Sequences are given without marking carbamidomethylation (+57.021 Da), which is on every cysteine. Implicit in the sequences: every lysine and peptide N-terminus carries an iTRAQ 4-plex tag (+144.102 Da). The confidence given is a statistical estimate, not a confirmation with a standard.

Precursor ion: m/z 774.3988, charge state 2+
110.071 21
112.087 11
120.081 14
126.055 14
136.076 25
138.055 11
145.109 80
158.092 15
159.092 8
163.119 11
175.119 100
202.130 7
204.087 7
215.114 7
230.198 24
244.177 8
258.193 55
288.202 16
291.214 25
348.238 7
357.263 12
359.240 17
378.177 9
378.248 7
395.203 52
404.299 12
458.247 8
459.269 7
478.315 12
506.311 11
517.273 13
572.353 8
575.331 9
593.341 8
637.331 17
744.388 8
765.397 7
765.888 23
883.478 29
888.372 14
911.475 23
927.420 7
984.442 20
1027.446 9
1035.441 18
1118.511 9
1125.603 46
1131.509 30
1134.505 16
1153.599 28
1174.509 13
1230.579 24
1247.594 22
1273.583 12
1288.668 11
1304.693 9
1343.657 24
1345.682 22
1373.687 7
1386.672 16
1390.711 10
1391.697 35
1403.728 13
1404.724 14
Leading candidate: LVFGAQEIEYGR, carrying a sodium ion in place of a proton (+21.982 Da) at an undetermined site [40%]; else other [60%]
Neutral mass: 1546.783 Da
Identified fragments:
112.087,R-NH3 immonium
120.081,F immonium
136.076,Y immonium
145.109,whole tag
158.092,y1-NH3
175.119,y1
215.114,y2-NH3
230.198,a1
258.193,b1
357.263,b2
378.177,y3-NH3
395.203,y3
637.331,y5
765.397,p-H2O++
765.888,p-NH3++
883.478,a7
911.475,b7
1027.446,y9-NH3
1125.603,a9
1153.599,b9
1174.509,y10-NH3
1273.583,y11-NH3
1345.682,a11
1373.687,b11

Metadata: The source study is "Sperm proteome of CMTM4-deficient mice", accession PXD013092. Organism of origin: Mus musculus. Enzyme: trypsin. Instrument = Q Exactive.